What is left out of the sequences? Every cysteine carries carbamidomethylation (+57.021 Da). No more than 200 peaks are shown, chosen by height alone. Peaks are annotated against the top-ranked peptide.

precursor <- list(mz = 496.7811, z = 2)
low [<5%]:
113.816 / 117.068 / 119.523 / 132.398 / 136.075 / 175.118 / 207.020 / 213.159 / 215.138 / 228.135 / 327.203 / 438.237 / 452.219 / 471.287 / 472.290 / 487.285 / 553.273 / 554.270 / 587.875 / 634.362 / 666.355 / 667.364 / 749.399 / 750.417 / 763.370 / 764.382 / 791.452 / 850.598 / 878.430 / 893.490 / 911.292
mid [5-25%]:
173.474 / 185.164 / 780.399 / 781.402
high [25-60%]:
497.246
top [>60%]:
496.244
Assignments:
y1: 175.118
y3: 452.219
y4: 553.273
y5: 666.355
y6: 780.399
y7: 893.490
b2: 213.159
b3: 327.203
y6-NH3: 763.370
y7-H2O^2: 438.237
a2: 185.164
internal LT: 215.138
internal IN: 228.135
imm(Y): 136.075
y5 iso1: 667.364
y6 iso1: 781.402
Interpretation: VINLTNYR
Probability: 0.99
Molecular formula: C44H73N13O13; Intensity explained: 26%; Bond coverage: 6 of 7; Source protein: Nucleolar protein 56 (nop56, B6K2A9); Location: 274-281; Observed mass: 991.548 Da

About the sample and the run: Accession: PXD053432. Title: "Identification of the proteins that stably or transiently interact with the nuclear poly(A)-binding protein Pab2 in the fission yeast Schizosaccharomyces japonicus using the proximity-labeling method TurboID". Organism(s): Schizosaccharomyces japonicus. Experimental condition: material: vegetative cells; genotype: parental strain (untagged); treatment: no bait (parental control); extract: streptavidin enrichment of biotinylated proteins. For digestion, trypsin was used. Fragment spectra were generated by HCD and measured on Orbitrap Fusion.